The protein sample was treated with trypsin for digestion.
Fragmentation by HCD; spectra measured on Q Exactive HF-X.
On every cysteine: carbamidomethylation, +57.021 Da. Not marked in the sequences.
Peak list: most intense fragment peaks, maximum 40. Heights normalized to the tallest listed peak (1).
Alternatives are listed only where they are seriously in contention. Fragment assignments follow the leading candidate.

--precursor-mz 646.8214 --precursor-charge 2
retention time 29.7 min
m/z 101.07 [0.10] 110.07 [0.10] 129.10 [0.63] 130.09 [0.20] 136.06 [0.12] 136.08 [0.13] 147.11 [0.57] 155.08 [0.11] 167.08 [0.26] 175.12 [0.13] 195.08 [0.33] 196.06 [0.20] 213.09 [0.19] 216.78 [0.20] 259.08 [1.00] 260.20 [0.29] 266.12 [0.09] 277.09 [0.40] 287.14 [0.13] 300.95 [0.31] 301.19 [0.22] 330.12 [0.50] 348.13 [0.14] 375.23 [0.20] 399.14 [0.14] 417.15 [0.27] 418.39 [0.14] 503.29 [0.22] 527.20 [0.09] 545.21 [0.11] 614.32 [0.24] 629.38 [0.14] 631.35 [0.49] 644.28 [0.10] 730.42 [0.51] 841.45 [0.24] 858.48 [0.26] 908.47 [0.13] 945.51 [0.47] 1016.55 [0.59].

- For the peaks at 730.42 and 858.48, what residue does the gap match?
  Delta = 128.06; match: glutamine (Q) (residue mass 128.06).

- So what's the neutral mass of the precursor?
  With 1.00728 as the proton mass, (m/z − 1.00728) × 2 = 1291.628 Da.

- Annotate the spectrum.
  y1: 147.11
y2: 260.20
y3: 375.23
y4: 503.29
y5: 631.35
y6: 730.42
y7: 858.48
y8: 945.51
y9: 1016.55
b2: 277.09
b3: 348.13
y1-H2O: 129.10
y1-NH3: 130.09
y5-NH3: 614.32
y7-NH3: 841.45
b2-CH4SO: 213.09
b2-H2O: 259.08
b3-H2O: 330.12
b4-H2O: 417.15
b5-H2O: 545.21
b6-H2O: 644.28
ASQ internal: 287.14
Q immonium: 101.07

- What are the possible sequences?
  EM(ox)ASQVQQDIK [99%]

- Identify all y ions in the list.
  y1, y2, y3, y4, y5, y6, y7, y8 and y9.

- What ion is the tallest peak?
  m/z 259.08 is due to b2-H2O, that is, the first 2 residues (EM), charge 1+ after loss of water.

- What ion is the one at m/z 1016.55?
  The signal at m/z 1016.55 is annotated y9: the last 9 residues (ASQVQQDIK), charge 1+.